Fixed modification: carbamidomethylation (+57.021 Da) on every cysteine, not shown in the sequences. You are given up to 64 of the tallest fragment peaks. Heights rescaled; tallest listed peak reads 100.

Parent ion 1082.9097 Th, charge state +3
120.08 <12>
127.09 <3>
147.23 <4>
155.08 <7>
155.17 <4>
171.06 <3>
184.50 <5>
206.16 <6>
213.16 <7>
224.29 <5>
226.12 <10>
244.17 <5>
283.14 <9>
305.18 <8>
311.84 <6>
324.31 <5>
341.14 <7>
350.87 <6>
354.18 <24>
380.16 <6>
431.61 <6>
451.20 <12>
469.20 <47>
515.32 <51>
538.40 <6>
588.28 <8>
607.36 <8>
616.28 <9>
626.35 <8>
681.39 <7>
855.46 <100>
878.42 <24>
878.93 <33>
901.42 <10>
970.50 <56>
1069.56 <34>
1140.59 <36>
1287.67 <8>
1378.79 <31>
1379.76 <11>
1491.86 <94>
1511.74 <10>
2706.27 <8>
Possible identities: {"VLVLIGSHPDLSFLPGAGADFAVDPDQPLSAK": "very likely"}
Mods: none | Monoisotopic mass: 3245.6972 Da | Mass error: +3.1 ppm | Intensity explained: 81% | Bond coverage: 11 of 31 | Organism: Homo sapiens | Order taken from the database: V1-L2, V3-I5, G6-F13, P15-D20, P25-Q27, P28-L29, S30-K32
Identified fragments:
ion	m/z
immonium F	120.08
internal-PG-CO	127.09
internal-PG	155.08
b2	213.16
internal-QP	226.12
internal-PGAG	283.14
y3	305.18
internal-PGAGA	354.18
internal-PGAGAD	469.20
y5	515.32
b5	538.40
b12-H2O^2+	607.36
y6-NH3	626.35
y8	855.46
y18^2+	878.42
y18^2+ isotope	878.93
y9	970.50
y10	1069.56
y11	1140.59
y12	1287.67
b13	1378.79
b14	1491.86

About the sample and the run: Sampled organism(s): Homo sapiens. Precursor fragmentation: HCD.